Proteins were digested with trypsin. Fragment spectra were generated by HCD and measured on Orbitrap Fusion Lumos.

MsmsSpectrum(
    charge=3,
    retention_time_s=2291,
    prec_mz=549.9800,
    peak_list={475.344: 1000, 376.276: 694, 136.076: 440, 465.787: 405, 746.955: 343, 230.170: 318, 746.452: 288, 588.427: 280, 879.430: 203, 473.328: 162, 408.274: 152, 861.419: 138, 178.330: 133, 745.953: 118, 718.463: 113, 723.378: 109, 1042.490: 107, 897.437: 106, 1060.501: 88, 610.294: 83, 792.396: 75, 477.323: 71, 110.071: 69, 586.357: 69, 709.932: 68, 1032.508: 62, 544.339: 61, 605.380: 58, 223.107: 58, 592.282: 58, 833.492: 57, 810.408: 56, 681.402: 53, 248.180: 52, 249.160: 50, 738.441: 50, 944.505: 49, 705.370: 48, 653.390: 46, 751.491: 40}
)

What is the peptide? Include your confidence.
{"VGTHGGTLSSYIVK[TMT6plex]": "99%"}

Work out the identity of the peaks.
376.276  y1
475.344  y2
588.427  y3
751.491  y4
610.294  b7
723.378  b8
810.408  b9
897.437  b10
1060.501  b11
592.282  b7-H2O
705.370  b8-H2O
792.396  b9-H2O
879.430  b10-H2O
1042.490  b11-H2O
1032.508  a11
110.071  immonium H
136.076  immonium Y
230.170  cleaved tag